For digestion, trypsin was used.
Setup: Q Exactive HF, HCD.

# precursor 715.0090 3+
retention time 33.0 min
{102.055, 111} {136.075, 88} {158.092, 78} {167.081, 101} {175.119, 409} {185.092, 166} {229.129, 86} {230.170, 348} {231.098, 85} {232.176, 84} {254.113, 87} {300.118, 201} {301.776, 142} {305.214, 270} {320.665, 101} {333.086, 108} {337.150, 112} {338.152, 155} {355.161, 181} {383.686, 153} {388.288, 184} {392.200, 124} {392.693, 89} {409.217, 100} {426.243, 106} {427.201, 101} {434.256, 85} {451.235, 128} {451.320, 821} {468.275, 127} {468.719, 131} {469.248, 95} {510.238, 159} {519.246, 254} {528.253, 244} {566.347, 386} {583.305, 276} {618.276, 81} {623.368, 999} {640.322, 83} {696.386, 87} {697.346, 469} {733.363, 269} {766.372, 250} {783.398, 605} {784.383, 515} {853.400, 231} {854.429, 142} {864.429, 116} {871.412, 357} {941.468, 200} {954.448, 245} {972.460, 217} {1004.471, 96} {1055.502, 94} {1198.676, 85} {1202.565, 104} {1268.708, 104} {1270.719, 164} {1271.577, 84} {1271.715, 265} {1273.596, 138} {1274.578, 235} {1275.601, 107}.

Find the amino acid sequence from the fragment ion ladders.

Precursor: m/z 715.0090; charge: 3+; neutral mass: 2142.005 Da.

Series: y; read from: C-terminus; start: water plus a proton (19.018):
y1 451.320: +432.302 = K(+304.21)
y2 566.347: +115.027 = D
y3 623.368: +57.021 = G
y4 783.398: +160.030 = C(+57.02)
y5 854.429: +71.031 = A
y6 941.468: +87.039 = S
MH+ minus the last y ion: 1201.54 = a gap, not read here

With a proton (1.007) as the starting point, the b ladder from the N-terminus reads:
b1 468.275: +467.268 = Y with the terminal +304.21
b2 583.305: +115.030 = tentatively D
b3 640.322: +57.017 = G
b4 697.346: +57.024 = G
b5 784.383: +87.037 = S
b6 871.412: +87.029 = S
b7 972.460: +101.048 = T

From b 972.460, y 941.468 and the neutral mass: 230.09 = tentatively E + T, or M + V, order unknown

These steps get as far as [+304.2071]-Y{115.030}GGSST{230.09}SAC[+57.0215]GDK[+304.2071], leaving the gaps open.

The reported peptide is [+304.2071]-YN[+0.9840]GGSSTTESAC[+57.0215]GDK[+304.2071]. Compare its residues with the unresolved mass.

N[+0.9840] weighs 115.027, for the gap of 115.030.
TE weighs 230.090, for the gap of 230.09.
The peptide's calculated mass is 2142.003 Da.

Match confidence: firm, 99%
Peak identities: 623.37 y3, 451.32 y1, 783.40 y4, 784.38 b5, 697.35 b4, 566.35 y2, 871.41 b6, 583.31 b2, 305.21 intact tag, 766.37 b5-H2O, 954.45 b7-H2O, 853.40 b6-H2O, 972.46 b7, 941.47 y6, 383.69 y4-NH3++, 854.43 y5, 468.28 b1, 392.20 y4++, 102.06 imm. E, 333.09 int C[+57.0215]GD, 1055.50 b8-H2O, 136.08 imm. Y, 231.10 int TE, 1271.58 b10-H2O, 640.32 b3